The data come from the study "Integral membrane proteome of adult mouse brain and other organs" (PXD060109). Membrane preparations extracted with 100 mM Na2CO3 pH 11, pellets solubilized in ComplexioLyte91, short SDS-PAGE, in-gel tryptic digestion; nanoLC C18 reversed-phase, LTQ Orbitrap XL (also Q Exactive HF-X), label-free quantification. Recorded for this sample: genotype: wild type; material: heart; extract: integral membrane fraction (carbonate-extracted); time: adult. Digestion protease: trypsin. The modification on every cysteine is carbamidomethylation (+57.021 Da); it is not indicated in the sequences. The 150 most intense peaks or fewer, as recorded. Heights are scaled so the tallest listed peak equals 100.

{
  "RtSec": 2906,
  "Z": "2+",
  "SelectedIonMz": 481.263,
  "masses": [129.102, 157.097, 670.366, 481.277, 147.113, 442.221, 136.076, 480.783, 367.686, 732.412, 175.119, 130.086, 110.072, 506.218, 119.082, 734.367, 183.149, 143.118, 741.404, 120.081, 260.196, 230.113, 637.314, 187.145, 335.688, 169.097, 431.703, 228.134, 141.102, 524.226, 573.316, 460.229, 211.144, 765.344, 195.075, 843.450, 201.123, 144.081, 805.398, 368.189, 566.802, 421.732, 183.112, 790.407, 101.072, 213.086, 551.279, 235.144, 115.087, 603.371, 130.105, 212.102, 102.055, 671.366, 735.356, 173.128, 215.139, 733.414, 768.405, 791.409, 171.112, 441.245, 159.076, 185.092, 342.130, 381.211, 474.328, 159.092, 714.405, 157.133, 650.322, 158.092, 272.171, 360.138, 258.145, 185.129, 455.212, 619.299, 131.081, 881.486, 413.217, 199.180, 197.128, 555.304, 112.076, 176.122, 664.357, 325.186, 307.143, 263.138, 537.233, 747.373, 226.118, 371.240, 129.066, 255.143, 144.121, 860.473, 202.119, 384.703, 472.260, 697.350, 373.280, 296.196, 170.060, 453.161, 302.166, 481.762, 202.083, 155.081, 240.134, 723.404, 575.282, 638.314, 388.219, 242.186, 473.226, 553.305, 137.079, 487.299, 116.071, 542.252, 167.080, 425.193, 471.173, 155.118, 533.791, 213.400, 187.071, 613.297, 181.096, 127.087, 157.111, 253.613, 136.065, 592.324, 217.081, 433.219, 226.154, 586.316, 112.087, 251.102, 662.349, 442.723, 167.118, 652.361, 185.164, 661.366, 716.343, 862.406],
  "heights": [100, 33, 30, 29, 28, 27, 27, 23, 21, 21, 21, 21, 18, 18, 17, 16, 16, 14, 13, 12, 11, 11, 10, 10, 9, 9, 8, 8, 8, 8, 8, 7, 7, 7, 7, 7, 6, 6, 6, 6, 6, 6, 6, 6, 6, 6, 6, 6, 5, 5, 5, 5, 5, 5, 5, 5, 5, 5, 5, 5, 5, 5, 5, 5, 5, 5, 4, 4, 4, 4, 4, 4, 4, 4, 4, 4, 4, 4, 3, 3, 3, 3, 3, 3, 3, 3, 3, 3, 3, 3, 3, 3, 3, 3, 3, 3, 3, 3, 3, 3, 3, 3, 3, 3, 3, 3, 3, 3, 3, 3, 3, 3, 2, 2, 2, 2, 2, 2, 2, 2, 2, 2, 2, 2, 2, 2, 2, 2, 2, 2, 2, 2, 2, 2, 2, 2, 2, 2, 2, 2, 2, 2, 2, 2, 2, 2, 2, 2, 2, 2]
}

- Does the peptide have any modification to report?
  Nope.

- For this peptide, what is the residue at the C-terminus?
  Lysine, i.e. K.

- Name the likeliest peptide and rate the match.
  TQEETLLK
Match confidence: very strong, 99%

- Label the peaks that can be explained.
  y1-H2O: 129.102
y1: 147.113
y6: 732.412
y1-NH3: 130.086
y2: 260.196
b2: 230.113
y7-NH3: 843.450
y7-H2O(2+): 421.732
imm. Q: 101.072
b2-NH3: 213.086
y5: 603.371
y1-H2O M+1: 130.105
b2-H2O: 212.102
imm. E: 102.055
y6 M+1: 733.414
b3-NH3: 342.130
y4: 474.328
y6-H2O: 714.405
y7: 860.473
a2: 202.119
p-H2O(2+): 472.260
y3: 373.280
y2-H2O: 242.186
b4-NH3: 471.173

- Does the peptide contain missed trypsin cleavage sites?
  No missed cleavages.

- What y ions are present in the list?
  y1, y2, y3, y4, y5, y6 and y7.